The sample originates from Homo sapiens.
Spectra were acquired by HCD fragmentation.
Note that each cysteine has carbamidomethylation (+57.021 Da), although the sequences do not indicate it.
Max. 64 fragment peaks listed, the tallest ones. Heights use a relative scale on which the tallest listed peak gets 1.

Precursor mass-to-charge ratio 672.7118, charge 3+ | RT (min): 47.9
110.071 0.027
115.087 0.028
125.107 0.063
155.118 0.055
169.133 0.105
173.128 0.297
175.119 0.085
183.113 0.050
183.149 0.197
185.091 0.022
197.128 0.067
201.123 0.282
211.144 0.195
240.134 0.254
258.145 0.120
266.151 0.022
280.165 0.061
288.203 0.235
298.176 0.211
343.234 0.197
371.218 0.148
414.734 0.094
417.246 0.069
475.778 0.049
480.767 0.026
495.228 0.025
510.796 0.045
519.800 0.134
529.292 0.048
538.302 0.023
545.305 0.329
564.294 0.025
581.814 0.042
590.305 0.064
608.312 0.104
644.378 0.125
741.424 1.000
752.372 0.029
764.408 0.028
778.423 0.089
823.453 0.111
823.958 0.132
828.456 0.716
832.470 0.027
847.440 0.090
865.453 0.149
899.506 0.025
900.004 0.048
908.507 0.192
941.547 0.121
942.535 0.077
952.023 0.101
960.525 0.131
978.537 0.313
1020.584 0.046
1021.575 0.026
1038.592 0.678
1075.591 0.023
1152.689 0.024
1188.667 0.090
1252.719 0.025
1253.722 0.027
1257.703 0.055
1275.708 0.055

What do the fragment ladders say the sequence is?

The precursor has m/z 672.7118 and charge 3+, which gives a neutral mass of 2015.114 Da.

Series: y; read from: C-terminus; start: water plus a proton (19.018):
y1 175.119: +156.101 = R
y2 288.203: +113.084 = L/I
y3 417.246: +129.043 = E
y4 545.305: +128.059 = Q
y5 644.378: +99.073 = V
y6 741.424: +97.046 = P
y7 828.456: +87.032 = S
y8 941.547: +113.091 = L/I
y9 1038.592: +97.045 = P
y11 1252.719: +214.127 = possibly L/I + T
The whole peptide (MH+) lies 763.40 above the last y ion, matching an unresolved gap

b series, N-terminal end first, starting from the mass of a proton (1.007):
b2 201.123: +200.116 = possibly L/I + S, or T + V
b3 258.145: +57.022 = G
b? 764.408: +506.263 = an unresolved gap
b? 865.453: +101.045 = T
b? 978.537: +113.084 = L/I
b? 1075.591: +97.054 = P
b? 1188.667: +113.076 = L/I
b? 1275.708: +87.041 = S

The steps fix (200.116 Da)G(506.263 Da)TLPLSPVQELR, where a mass stands for residues that they leave open. Read L as L or I.

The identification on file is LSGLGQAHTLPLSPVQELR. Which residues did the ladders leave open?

The gap of 200.116 is LS, calculated 200.116.
The gap of 506.263 is LGQAH, calculated 506.260.
Total: 2015.116 Da calculated, 2015.114 Da from the precursor.

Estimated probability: 0.99
Annotated peaks: 741.424 [y6], 828.456 [y7], 1038.592 [y9], 545.305 [y4], 978.537 [b10], 173.128 [a2], 201.123 [b2], 240.134 [b3-H2O], 288.203 [y2], 298.176 [int(PLS)], 183.149 [int(LP-CO)], 211.144 [int(LP)], 908.507 [y17++], 865.453 [b9], 371.218 [y6++], 519.800 [y9++], 823.958 [y15++ M+1], 960.525 [b10-H2O], 644.378 [y5], 941.547 [y8], 258.145 [b3], 823.453 [y15++], 169.133 [int(PV-CO)], 952.023 [y18++], 414.734 [y7++], 1188.667 [b12], 847.440 [b9-H2O], 175.119 [y1], 417.246 [y3], 197.128 [int(PV)], 280.165 [int(PLS-H2O)], 1275.708 [b13], 1257.703 [b13-H2O], 183.113 [b2-H2O], 529.292 [b11-H2O++], 900.004 [y17-NH3++], 1020.584 [y9-H2O], 510.796 [y9-H2O++], 764.408 [b8], 110.071 [imm. H], 1253.722 [y11 M+1], 480.767 [b10-H2O++], 1021.575 [y9-NH3], 899.506 [y17-H2O++], 1252.719 [y11], 1075.591 [b11], 538.302 [b11++], 185.091 [int(SP)]